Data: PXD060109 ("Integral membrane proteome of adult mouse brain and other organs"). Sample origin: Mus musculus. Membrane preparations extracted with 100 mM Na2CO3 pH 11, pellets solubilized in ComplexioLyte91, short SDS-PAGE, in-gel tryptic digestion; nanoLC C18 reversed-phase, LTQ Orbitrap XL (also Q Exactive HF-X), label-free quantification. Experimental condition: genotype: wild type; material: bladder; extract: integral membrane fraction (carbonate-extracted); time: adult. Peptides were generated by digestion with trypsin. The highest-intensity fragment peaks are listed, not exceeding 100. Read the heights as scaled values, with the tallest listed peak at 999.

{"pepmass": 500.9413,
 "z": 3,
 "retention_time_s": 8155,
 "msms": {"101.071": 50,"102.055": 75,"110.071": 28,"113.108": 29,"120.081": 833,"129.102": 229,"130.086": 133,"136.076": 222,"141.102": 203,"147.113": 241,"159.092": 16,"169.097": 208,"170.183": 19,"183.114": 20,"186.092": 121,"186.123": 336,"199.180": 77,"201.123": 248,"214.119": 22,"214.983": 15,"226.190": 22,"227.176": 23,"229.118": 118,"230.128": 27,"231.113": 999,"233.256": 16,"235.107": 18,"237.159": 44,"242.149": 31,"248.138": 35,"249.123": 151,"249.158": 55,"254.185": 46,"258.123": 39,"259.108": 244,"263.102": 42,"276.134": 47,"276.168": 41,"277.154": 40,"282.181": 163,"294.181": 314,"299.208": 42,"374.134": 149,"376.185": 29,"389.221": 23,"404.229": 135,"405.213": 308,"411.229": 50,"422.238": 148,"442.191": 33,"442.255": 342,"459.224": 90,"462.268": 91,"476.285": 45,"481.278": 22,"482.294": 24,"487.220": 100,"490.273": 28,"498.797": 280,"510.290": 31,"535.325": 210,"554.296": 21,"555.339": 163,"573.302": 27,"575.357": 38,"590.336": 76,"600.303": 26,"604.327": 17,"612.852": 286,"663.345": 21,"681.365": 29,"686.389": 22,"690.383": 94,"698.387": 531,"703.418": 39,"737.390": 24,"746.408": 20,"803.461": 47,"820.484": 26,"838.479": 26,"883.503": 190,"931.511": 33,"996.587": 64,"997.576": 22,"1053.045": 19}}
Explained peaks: 101.071 = Q immonium, 102.055 = a1, 120.081 = F immonium, 129.102 = y1-H2O, 130.086 = y1-NH3, 136.076 = Y immonium, 147.113 = y1, 199.180 = int(LL-CO), 201.123 = int(DL-CO), 227.176 = int(LL), 229.118 = int(DL), 235.107 = int(FD-CO), 242.149 = int(IQ), 248.138 = int(QF-CO), 249.123 = a2, 259.108 = b2-H2O, 263.102 = int(FD), 276.134 = int(QF), 276.168 = y2-H2O, 277.154 = y2-NH3, 294.181 = y2, 299.208 = int(LK(+57.02)), 374.134 = b3-H2O, 376.185 = int(FDL), 389.221 = int(IQF), 404.229 = y3-H2O, 405.213 = y3-NH3, 422.238 = y3, 442.255 = y6^2+, 462.268 = int(LK(+57.02)Y), 487.220 = b4-H2O, 498.797 = y7^2+, 535.325 = y4, 555.339 = y8^2+, 575.357 = int(LLK(+57.02)Y), 600.303 = b5-H2O, 604.327 = b9^2+, 612.852 = y9^2+, 681.365 = y5-NH3, 686.389 = y10^2+, 698.387 = y5, 883.503 = y6, 996.587 = y7
Proposed peptides:
1. EFDLLK(+57.02)YIQFK (0.75)